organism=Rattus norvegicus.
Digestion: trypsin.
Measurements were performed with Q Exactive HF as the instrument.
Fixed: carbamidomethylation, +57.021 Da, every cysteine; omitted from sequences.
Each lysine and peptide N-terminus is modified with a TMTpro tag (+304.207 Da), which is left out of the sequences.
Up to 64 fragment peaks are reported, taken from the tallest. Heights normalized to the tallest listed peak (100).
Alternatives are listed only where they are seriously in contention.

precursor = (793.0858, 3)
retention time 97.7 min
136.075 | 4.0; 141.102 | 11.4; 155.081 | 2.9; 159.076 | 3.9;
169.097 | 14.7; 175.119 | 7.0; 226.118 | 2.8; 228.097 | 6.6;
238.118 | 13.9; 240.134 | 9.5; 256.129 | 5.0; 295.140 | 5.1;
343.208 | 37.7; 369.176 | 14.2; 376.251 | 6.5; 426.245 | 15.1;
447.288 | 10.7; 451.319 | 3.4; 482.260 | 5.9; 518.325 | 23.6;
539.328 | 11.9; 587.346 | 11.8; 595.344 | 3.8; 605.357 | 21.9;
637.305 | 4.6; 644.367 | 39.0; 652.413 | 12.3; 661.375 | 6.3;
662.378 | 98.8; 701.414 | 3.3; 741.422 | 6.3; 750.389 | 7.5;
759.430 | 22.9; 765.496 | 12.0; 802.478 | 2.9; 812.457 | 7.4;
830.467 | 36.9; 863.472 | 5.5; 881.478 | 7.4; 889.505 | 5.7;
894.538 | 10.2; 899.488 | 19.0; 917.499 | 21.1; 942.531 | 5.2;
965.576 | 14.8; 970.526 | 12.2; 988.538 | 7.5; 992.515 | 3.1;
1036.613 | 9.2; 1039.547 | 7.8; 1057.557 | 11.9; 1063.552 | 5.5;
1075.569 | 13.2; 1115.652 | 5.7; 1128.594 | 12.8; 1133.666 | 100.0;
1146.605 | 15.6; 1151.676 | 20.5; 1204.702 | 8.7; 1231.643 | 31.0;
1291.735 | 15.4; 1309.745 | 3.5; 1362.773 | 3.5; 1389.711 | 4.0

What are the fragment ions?
175.119 → y1
343.208 → y3
637.305 → y5
750.389 → y6
863.472 → y7
992.515 → y8
1063.552 → y9
1231.643 → y11
1389.711 → y13
376.251 → b1
447.288 → b2
518.325 → b3
605.357 → b4
662.378 → b5
759.430 → b6
830.467 → b7
917.499 → b8
988.538 → b9
1075.569 → b10
1146.605 → b11
426.245 → y4-H3PO4
539.328 → y5-H3PO4
652.413 → y6-H3PO4
765.496 → y7-H3PO4
894.538 → y8-H3PO4
965.576 → y9-H3PO4
1036.613 → y10-H3PO4
1133.666 → y11-H3PO4
1204.702 → y12-H3PO4
1291.735 → y13-H3PO4
1362.773 → y14-H3PO4
881.478 → y19-H3PO4++
587.346 → b4-H2O
644.367 → b5-H2O
741.422 → b6-H2O
812.457 → b7-H2O
899.488 → b8-H2O
970.526 → b9-H2O
1057.557 → b10-H2O
1128.594 → b11-H2O
802.478 → a7
889.505 → a8
141.102 → int(PA-CO)
155.081 → int(GP)
159.076 → int(AS)
169.097 → int(PA)
226.118 → int(GPA)
238.118 → int(PAS-H2O)
240.134 → int(APA)
256.129 → int(PAS)
369.176 → int(PAAE)
482.260 → int(PAAEI)
595.344 → int(PAAEIL)

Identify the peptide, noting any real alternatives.
AAASGPASASAPAAEILLT[+79.9663]PAR
P(correct): 99%
Next best: none in contention

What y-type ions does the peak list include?
y1, y3, y5, y6, y7, y8, y9, y11 and y13.

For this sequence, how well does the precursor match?
The theoretical m/z is 793.0864, which gives an error of -0.8 ppm.